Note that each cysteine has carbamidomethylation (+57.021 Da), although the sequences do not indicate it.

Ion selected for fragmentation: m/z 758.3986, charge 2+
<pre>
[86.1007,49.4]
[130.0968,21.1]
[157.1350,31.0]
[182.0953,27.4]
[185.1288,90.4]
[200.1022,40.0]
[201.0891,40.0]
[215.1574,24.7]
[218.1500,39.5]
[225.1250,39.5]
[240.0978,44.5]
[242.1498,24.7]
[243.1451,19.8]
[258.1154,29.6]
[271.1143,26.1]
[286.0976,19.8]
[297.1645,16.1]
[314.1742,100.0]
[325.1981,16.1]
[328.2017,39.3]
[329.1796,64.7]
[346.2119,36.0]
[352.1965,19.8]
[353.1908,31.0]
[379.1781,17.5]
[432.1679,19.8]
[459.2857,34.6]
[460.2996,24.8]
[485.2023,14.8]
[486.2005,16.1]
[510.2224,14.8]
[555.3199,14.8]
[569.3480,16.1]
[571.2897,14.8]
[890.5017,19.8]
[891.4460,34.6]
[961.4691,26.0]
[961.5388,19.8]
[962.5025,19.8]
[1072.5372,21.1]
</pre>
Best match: LAELQASSEQIQAK (0.90)
Chemical formula: C64H110N18O24; Calculated mass: 1514.7940 Da; Error: -7.5 ppm; Share of listed intensity explained: 39%; Backbone bonds with an ion: 6 of 13; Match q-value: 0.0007; Precursor neutral mass: 1514.783 Da
Matched peaks:
<pre>
[86.1007,49.4] [unknown]
[130.0968,21.1] [unknown]
[157.1350,31.0] [a2+]
[182.0953,27.4] [unknown]
[185.1288,90.4] [b2+]
[200.1022,40.0] [unknown]
[201.0891,40.0] [unknown]
[215.1574,24.7] [unknown]
[218.1500,39.5] [y2+]
[225.1250,39.5] [unknown]
[240.0978,44.5] [unknown]
[242.1498,24.7] [unknown]
[243.1451,19.8] [unknown]
[258.1154,29.6] [unknown]
[271.1143,26.1] [unknown]
[286.0976,19.8] [unknown]
[297.1645,16.1] [unknown]
[314.1742,100.0] [b3+]
[325.1981,16.1] [unknown]
[328.2017,39.3] [y3-H2O+]
[329.1796,64.7] [y3-NH3+]
[346.2119,36.0] [y3+]
[352.1965,19.8] [unknown]
[353.1908,31.0] [unknown]
[379.1781,17.5] [unknown]
[432.1679,19.8] [unknown]
[459.2857,34.6] [y4+]
[460.2996,24.8] [unknown]
[485.2023,14.8] [unknown]
[486.2005,16.1] [unknown]
[510.2224,14.8] [unknown]
[555.3199,14.8] [b5+]
[569.3480,16.1] [unknown]
[571.2897,14.8] [unknown]
[890.5017,19.8] [unknown]
[891.4460,34.6] [unknown]
[961.4691,26.0] [unknown]
[961.5388,19.8] [unknown]
[962.5025,19.8] [unknown]
[1072.5372,21.1] [y10-NH3+]
</pre>

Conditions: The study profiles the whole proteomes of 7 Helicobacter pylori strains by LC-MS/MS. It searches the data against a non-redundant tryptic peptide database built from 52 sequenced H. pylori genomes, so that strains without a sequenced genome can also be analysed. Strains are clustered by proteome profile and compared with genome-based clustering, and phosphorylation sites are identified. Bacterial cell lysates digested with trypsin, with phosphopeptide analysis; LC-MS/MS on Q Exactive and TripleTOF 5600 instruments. The sample: organism: Helicobacter pylori. Digestion protease: trypsin.